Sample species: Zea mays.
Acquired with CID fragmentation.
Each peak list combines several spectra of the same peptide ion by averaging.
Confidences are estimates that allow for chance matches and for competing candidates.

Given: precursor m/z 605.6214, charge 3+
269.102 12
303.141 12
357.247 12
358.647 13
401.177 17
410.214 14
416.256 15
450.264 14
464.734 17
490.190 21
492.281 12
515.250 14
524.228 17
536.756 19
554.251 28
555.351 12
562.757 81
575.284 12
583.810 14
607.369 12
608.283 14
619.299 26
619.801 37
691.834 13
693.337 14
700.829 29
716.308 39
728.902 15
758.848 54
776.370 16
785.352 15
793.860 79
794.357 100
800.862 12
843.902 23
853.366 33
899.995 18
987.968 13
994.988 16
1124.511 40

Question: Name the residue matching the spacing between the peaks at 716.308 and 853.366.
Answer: The residue mass of histidine (H) is 137.059, which matches the gap of 137.058.

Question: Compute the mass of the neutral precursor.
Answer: 1813.842 Da, from (m/z − 1.00728) × 3.

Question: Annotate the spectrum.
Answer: y13++ 13C (794.357), y9++ (562.757), y13++ (793.860), y9 (1124.511), y5 (716.308), y10++ 13C (619.801), y6 (853.366), y11++ (700.829), y10++ (619.299), y11-H2O++ (691.834), y2 (303.141)

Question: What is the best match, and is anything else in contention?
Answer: EVADYLGTIHHEFHF
Match confidence: very high

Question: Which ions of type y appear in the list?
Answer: y2, y5, y6, y9, y10, y11 and y13.

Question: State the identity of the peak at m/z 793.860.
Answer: The peak at m/z 793.860 belongs to y13++, i.e. the last 13 residues (ADYLGTIHHEFHF), charge 2+.